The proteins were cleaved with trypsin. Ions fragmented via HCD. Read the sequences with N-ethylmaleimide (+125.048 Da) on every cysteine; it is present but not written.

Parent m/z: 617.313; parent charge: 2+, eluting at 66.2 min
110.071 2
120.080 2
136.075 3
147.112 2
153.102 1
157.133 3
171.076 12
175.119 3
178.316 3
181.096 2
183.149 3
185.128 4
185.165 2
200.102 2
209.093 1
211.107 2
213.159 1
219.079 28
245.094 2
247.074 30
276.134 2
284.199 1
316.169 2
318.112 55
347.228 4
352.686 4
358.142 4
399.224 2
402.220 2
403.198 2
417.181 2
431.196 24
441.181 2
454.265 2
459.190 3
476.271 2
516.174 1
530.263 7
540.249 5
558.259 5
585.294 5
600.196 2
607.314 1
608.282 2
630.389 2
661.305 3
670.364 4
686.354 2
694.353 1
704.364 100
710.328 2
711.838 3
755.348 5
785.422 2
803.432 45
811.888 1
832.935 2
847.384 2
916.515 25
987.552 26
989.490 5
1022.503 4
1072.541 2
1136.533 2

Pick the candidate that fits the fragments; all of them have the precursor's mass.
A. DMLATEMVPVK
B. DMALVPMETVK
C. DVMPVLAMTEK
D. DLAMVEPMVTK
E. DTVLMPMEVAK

B: DMALVPMETVK.

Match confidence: near certain, 99%
Labelled peaks:
* 704.364 = y6
* 318.112 = b3
* 803.432 = y7
* 247.074 = b2
* 219.079 = a2
* 987.552 = y9
* 916.515 = y8
* 431.196 = b4
* 530.263 = b5
* 558.259 = int PMETV
* 185.128 = int AL
* 358.142 = int PME
* 347.228 = y3
* 352.686 = y6++
* 157.133 = int AL-CO
* 459.190 = int PMET
* 185.165 = int LV-CO
* 476.271 = y4
* 403.198 = a4
* 686.354 = y6-H2O
* 147.112 = y1
* 402.220 = y7++
* 316.169 = int MAL
* 785.422 = y7-H2O
* 607.314 = y5
* 213.159 = int LV
* 284.199 = int ALV